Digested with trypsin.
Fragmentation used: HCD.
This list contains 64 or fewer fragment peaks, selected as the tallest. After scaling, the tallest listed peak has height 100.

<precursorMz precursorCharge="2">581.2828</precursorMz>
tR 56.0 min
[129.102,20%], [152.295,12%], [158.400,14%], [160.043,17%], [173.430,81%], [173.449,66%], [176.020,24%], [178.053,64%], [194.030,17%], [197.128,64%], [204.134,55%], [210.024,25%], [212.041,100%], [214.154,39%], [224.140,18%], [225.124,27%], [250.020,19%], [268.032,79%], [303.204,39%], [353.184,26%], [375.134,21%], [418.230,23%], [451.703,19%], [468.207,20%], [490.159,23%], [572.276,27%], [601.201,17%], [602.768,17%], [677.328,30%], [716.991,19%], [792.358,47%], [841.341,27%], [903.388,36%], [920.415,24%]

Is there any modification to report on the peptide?
Modifications to report: none.

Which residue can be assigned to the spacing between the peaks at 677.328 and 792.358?
Taking the difference yields 115.030, in agreement with aspartate (D), residue mass 115.027.

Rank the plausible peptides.
  QLQDMQDVGK, probability 99%

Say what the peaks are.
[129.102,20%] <y1-H2O>, [152.295,12%] <unassigned>, [158.400,14%] <unassigned>, [160.043,17%] <unassigned>, [173.430,81%] <unassigned>, [173.449,66%] <unassigned>, [176.020,24%] <unassigned>, [178.053,64%] <unassigned>, [194.030,17%] <unassigned>, [197.128,64%] <unassigned>, [204.134,55%] <y2>, [210.024,25%] <unassigned>, [212.041,100%] <unassigned>, [214.154,39%] <a2>, [224.140,18%] <b2-H2O>, [225.124,27%] <b2-NH3>, [250.020,19%] <unassigned>, [268.032,79%] <unassigned>, [303.204,39%] <y3>, [353.184,26%] <b3-NH3>, [375.134,21%] <QDM internal>, [418.230,23%] <y4>, [451.703,19%] <y8-H2O^2+>, [468.207,20%] <b4-NH3>, [490.159,23%] <DMQD internal>, [572.276,27%] <p-H2O^2+>, [601.201,17%] <unassigned>, [602.768,17%] <unassigned>, [677.328,30%] <y6>, [716.991,19%] <unassigned>, [792.358,47%] <y7>, [841.341,27%] <b7-H2O>, [903.388,36%] <y8-NH3>, [920.415,24%] <y8>

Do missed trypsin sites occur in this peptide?
Missed cleavages: none.

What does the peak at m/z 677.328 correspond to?
The signal at m/z 677.328 corresponds to y6, namely the last 6 residues (MQDVGK), charge 1+.

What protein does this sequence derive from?
E3 ubiquitin-protein ligase MIB1 (Mib1, Q80SY4), residues 717 to 726.

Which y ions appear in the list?
y2, y3, y4, y6, y7 and y8.